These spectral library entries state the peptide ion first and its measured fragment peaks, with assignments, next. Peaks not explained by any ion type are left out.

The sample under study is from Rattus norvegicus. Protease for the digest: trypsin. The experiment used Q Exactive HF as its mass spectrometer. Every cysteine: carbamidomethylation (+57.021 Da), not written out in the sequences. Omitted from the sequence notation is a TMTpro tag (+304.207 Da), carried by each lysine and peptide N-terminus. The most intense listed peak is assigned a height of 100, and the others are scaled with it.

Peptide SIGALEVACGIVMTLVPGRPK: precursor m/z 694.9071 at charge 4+
mz:289.096 int:9 int. ACG, mz:305.215 int:10 tag ion, mz:331.143 int:16 int. VAC, mz:392.247 int:7 b1, mz:429.778 int:8 y5 2+
mz:451.320 int:36 y1, mz:479.313 int:6 y6 2+, mz:505.331 int:8 b2, mz:548.374 int:15 y2, mz:562.353 int:24 b3
mz:605.394 int:9 a4, mz:633.390 int:100 b4, mz:746.474 int:79 b5, mz:841.522 int:12 y5-NH3, mz:858.549 int:62 y5
mz:875.517 int:45 b6, mz:957.617 int:17 y6, mz:974.586 int:8 b7, mz:1045.621 int:39 b8, mz:1070.702 int:12 y7
mz:1071.706 int:13 y7 M+1, mz:1171.749 int:51 y8
How sure: 98%

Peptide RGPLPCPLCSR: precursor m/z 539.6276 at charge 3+
mz:112.087 int:17 immonium R-NH3, mz:158.092 int:13 y1-NH3, mz:175.119 int:43 y1, mz:262.151 int:10 y2, mz:305.214 int:54 tag ion
mz:405.155 int:14 y3-NH3, mz:493.281 int:14 b6 2+, mz:501.311 int:66 b2-NH3, mz:535.265 int:8 y4, mz:598.363 int:12 b3-NH3
mz:615.291 int:16 y5-NH3, mz:632.318 int:100 y5, mz:700.479 int:35 a4, mz:711.448 int:35 b4-NH3, mz:728.474 int:22 b4
mz:792.349 int:11 y6, mz:889.402 int:39 y7
How sure: 99%

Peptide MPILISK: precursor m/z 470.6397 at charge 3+
mz:173.128 int:2 int. IS-CO, mz:199.180 int:7 int. IL-CO, mz:201.123 int:2 int. IS, mz:227.175 int:1 int. IL, mz:305.214 int:9 tag ion
mz:408.260 int:9 a1, mz:436.255 int:100 b1, mz:451.320 int:27 y1, mz:520.341 int:2 y2-H2O, mz:533.308 int:15 b2
mz:538.352 int:95 y2, mz:618.397 int:30 a3, mz:633.426 int:2 y3-H2O, mz:646.392 int:98 b3, mz:651.436 int:28 y3
mz:731.481 int:7 a4, mz:759.476 int:45 b4, mz:764.520 int:7 y4
How sure: 99%

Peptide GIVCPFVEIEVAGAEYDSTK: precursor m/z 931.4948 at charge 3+
mz:215.139 int:4 int. EI-CO, mz:217.133 int:16 int. PF-CO, mz:229.118 int:7 int. VE, mz:243.134 int:9 int. EI, mz:245.128 int:5 int. PF
mz:305.214 int:5 tag ion, mz:344.197 int:5 int. PFV, mz:372.176 int:5 int. EIE, mz:451.320 int:25 y1, mz:473.240 int:15 int. PFVE
mz:475.320 int:7 b2, mz:552.368 int:11 y2, mz:574.388 int:27 b3, mz:639.400 int:23 y3, mz:706.425 int:4 a4
mz:734.419 int:100 b4, mz:754.431 int:26 y4, mz:831.472 int:15 b5, mz:917.490 int:18 y5, mz:950.546 int:17 a6
mz:978.540 int:65 b6, mz:1046.533 int:17 y6, mz:1049.614 int:8 a7, mz:1077.609 int:70 b7, mz:1117.570 int:9 y7
mz:1174.591 int:30 y8, mz:1206.652 int:56 b8, mz:1245.629 int:14 y9, mz:1319.736 int:15 b9, mz:1344.698 int:4 y10
mz:1448.779 int:12 b10
How sure: 99%